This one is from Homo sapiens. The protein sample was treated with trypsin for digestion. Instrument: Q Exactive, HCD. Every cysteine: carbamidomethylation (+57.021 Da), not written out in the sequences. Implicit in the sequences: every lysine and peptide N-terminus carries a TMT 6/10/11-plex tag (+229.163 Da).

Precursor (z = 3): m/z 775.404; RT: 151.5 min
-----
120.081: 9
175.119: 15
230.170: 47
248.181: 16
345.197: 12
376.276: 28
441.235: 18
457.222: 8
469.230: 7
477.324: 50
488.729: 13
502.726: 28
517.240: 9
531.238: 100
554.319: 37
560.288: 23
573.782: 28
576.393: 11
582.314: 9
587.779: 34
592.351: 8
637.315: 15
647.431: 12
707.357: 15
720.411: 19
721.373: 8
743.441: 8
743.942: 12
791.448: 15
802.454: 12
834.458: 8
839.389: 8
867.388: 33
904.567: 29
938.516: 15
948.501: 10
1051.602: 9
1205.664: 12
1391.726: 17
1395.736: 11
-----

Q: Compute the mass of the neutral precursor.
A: 2323.190 Da, where the mass equals 3 times (m/z − 1.00728).

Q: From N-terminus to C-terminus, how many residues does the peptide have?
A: The peptide has 17 residues.

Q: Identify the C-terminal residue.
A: Lysine, K.

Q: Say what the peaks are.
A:
mz,ion
120.08,Imm-F
230.17,tag ion
376.28,y1
477.32,y2
502.73,b6(2+)
531.24,b7(2+)
560.29,b3
587.78,b8(2+)
592.35,y3
637.32,b9(2+)
707.36,b4
720.41,y5
791.45,y6
839.39,a5
867.39,b5
938.52,y7
1051.60,y8

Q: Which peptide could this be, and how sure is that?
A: NTDFCHGLVIFAGADTK - probable, 90%

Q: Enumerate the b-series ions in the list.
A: b3, b4, b5, b6, b7, b8 and b9.